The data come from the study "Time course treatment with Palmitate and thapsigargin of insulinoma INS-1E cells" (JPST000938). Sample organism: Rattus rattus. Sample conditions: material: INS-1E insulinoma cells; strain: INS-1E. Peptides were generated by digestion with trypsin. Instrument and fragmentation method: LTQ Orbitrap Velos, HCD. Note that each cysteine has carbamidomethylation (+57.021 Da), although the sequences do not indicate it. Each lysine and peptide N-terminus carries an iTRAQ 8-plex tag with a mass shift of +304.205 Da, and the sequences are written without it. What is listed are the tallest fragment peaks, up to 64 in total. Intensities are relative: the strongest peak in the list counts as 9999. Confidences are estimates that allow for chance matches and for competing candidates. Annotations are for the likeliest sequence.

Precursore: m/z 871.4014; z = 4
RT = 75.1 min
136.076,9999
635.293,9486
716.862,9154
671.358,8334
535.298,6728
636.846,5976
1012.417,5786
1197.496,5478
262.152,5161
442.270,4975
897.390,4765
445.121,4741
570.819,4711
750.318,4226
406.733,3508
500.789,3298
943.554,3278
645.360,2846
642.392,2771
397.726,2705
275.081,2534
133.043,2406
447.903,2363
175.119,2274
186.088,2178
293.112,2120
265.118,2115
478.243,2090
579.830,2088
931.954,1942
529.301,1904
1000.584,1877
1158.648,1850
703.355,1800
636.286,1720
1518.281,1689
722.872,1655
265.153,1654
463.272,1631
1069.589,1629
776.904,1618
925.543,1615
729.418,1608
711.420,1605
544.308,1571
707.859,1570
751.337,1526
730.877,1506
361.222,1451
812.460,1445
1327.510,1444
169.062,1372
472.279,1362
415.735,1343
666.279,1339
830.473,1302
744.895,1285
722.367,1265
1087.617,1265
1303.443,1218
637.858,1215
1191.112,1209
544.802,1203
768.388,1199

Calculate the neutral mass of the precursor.
Neutral mass: 3481.576 Da; formula: (m/z − 1.00728) × 4.

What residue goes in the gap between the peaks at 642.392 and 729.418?
Here the gap is 87.026, a match for serine (S) with its residue mass of 87.032.

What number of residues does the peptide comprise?
The peptide is 28 residues long.

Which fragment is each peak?
| m/z | ion |
|---|---|
| 175.119 | y1 +R |
| 262.152 | y2 +S |
| 361.222 | y3 +V |
| 635.293 | y5 +CN |
| 750.318 | y6 +D |
| 897.390 | y7 +F |
| 1012.417 | y8 +D |
| 1197.496 | y10 +GQ |
| 442.270 | b1 +H |
| 529.301 | b2 +S |
| 265.153 | b2²⁺ |
| 642.392 | b3 +L |
| 729.418 | b4 +S |
| 830.473 | b5 +T |
| 415.735 | b5²⁺ |
| 943.554 | b6 +L |
| 472.279 | b6²⁺ |
| 1000.584 | b7 +G |
| 500.789 | b7²⁺ |
| 1087.617 | b8 +S |
| 544.308 | b8²⁺ |
| 1158.648 | b9 +A |
| 579.830 | b9²⁺ |
| 636.846 | b10²⁺ +N |
| 716.862 | b11²⁺ +C |
| 711.420 | b4-H2O |
| 812.460 | b5-H2O |
| 406.733 | b5-H2O²⁺ |
| 925.543 | b6-H2O |
| 463.272 | b6-H2O²⁺ |
| 1069.589 | b8-H2O |
| 535.298 | b8-H2O²⁺ |
| 570.819 | b9-H2O²⁺ |
| 707.859 | b11-H2O²⁺ |
| 931.954 | b15-H2O²⁺ |
| 186.088 | internal AN |
| 265.118 | internal YE-CO |
| 275.081 | internal NC |
| 293.112 | internal YE |
| 133.043 | imm C(cam) |
| 136.076 | imm Y |
| 544.802 | b8²⁺+i |
| 636.286 | y5+i |

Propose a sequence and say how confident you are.
HSLSTLGSANCFVDSLYEGQDFDCNVSR 0.99